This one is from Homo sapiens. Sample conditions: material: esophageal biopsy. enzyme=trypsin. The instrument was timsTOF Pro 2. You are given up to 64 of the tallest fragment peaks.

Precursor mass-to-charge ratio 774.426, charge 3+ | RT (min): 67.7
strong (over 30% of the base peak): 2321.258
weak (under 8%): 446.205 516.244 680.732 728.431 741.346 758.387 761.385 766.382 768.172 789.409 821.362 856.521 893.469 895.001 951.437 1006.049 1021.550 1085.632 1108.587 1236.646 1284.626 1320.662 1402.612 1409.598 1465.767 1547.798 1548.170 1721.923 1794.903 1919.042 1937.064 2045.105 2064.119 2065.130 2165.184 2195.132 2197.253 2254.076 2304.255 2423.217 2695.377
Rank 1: GVTQFGNKYIQQTKPLTLER (prob. 0.90)
Chemical formula: C104H169N29O31
Monoisotopic mass: 2320.2539 Da
Explained intensity: 67%
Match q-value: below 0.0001
Protein match: Cleavage and polyadenylation specificity factor subunit 5 (NUDT21, O43809)
Measured neutral mass: 2320.256 Da
Fragment ions:
| m/z | ion |
|---|---|
| 728.431 | y6 |
| 856.521 | y7 |
| 1085.632 | y9 |
| 895.001 | y15^2+ |
| 2064.119 | y17 |
| 2165.184 | y18 |
| 1108.587 | b10 |
| 1236.646 | b11 |
| 1465.767 | b13 |
| 1919.042 | y16-NH3 |
| 516.244 | b5-NH3 |
| 893.469 | b16-H2O^2+ |
| 2321.258 | prec |
| 2065.130 | y17 13C |